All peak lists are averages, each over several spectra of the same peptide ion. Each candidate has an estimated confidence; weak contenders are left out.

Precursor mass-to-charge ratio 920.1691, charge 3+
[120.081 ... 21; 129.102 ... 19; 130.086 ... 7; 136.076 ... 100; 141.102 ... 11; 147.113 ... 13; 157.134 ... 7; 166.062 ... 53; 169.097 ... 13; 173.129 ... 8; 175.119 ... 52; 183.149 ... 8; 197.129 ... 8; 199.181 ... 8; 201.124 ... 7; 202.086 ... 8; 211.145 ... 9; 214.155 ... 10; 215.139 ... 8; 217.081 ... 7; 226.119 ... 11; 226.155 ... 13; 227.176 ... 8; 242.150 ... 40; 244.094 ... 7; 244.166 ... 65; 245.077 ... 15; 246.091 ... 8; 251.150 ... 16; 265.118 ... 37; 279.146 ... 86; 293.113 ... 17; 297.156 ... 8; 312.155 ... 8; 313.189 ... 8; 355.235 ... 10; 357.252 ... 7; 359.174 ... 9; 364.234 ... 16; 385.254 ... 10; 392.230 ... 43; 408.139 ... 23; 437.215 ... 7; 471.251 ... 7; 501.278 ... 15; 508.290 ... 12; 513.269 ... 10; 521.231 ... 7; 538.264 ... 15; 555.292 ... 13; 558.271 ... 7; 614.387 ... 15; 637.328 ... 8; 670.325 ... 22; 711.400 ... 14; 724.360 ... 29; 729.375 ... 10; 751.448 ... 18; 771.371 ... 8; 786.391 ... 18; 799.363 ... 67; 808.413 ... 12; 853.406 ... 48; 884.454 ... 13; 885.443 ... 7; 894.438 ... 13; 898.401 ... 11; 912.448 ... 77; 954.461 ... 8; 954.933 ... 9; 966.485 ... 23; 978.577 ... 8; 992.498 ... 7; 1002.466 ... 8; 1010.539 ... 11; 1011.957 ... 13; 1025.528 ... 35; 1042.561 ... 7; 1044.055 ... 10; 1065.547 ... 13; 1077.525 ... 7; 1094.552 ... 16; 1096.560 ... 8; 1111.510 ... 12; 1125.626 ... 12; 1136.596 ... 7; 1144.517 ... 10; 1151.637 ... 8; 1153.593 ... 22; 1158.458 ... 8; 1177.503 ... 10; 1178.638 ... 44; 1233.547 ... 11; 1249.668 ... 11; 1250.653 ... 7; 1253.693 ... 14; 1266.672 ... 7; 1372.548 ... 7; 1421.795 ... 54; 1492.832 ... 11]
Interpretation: [+27.9949]-HLIYDEILQLAPAGAFNLHGSLLPK (0.99)
Modified residues: formylation on the N-terminus
Elemental formula: C129H200N32O35
Calculated monoisotopic mass: 2757.4854 Da
From protein: Bifunctional polymyxin resistance protein ArnA (arnA, P77398)
Matched peaks:
120.081 → imm. F
129.102 → y1-H2O
130.086 → y1-NH3
136.076 → imm. Y
141.102 → internal-AP-CO
147.113 → y1
166.062 → b1
169.097 → internal-AP
173.129 → internal-SL-CO
183.149 → internal-LP-CO
199.181 → internal-LI-CO
201.124 → internal-SL
211.145 → internal-LP
214.155 → internal-LQ-CO
217.081 → internal-DE-CO
226.119 → internal-PAG
226.155 → y2-H2O
227.176 → internal-LI
242.150 → internal-LQ
244.166 → y2
245.077 → internal-DE
251.150 → a2
279.146 → b2
297.156 → internal-APAG
313.189 → internal-QLA
355.235 → internal-ILQ
357.252 → y3
364.234 → a3
392.230 → b3
408.139 → internal-YDE
471.251 → internal-DEIL
513.269 → b8 2+
521.231 → internal-IYDE
555.292 → b4
558.271 → internal-PAGAFN
614.387 → y6
670.325 → b5
711.400 → y14 2+
751.448 → y7
771.371 → a6
799.363 → b6
884.454 → a7
885.443 → a7 isotope
894.438 → b7-H2O
912.448 → b7
978.577 → y9
1025.528 → b8
1153.593 → b9
1253.693 → y12
1266.672 → b10
1421.795 → y14
1492.832 → y15

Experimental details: The biological material was derived from Escherichia coli. Fragmented using HCD.